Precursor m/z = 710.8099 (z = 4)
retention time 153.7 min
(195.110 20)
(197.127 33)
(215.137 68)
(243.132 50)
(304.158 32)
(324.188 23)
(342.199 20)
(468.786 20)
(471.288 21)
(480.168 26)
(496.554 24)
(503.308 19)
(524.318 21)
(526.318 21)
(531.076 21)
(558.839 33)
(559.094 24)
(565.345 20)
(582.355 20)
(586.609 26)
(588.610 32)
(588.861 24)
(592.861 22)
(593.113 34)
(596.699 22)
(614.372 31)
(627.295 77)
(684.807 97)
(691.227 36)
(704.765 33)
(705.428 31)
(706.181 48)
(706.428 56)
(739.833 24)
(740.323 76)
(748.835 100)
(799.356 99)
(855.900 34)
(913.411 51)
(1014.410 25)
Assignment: ELVLS(ph)S(ph)PEDLTQDFEEMKREER
P(correct): 90%
Competing matches: none
Mods: phosphorylation on S5 and phosphorylation on S6 | Calculated monoisotopic mass: 2839.2024 Da | Matched intensity: 50% | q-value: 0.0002 | Measured neutral mass: 2839.210 Da | Residues the ladder does not order: E1-L2, L4-E8, F14-E20, E21-R22
Identified fragments:
(195.110 20) "unassigned"
(197.127 33) "unassigned"
(215.137 68) "a2"
(243.132 50) "b2"
(304.158 32) "y2"
(324.188 23) "b3-H2O"
(342.199 20) "b3"
(468.786 20) "unassigned"
(471.288 21) "unassigned"
(480.168 26) "unassigned"
(496.554 24) "unassigned"
(503.308 19) "unassigned"
(524.318 21) "unassigned"
(526.318 21) "unassigned"
(531.076 21) "unassigned"
(558.839 33) "unassigned"
(559.094 24) "unassigned"
(565.345 20) "unassigned"
(582.355 20) "unassigned"
(586.609 26) "unassigned"
(588.610 32) "unassigned"
(588.861 24) "unassigned"
(592.861 22) "unassigned"
(593.113 34) "unassigned"
(596.699 22) "unassigned"
(614.372 31) "unassigned"
(627.295 77) "y9++"
(684.807 97) "y10++"
(691.227 36) "unassigned"
(704.765 33) "unassigned"
(705.428 31) "unassigned"
(706.181 48) "unassigned"
(706.428 56) "unassigned"
(739.833 24) "y11-H2O++"
(740.323 76) "y11-NH3++"
(748.835 100) "y11++"
(799.356 99) "y12++"
(855.900 34) "y13++"
(913.411 51) "y14++"
(1014.410 25) "unassigned"

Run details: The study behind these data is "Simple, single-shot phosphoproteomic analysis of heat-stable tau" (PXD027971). Species listed for the study: Macaca mulatta and Rattus norvegicus. Recorded for this sample: material: dorsolateral prefrontal cortex; time: 25.3 years of age; age group: aged; extract: heat-stable fraction, TiO2 phosphopeptide enrichment. Enzyme used for proteolysis: trypsin. Note that the instrument was Q Exactive.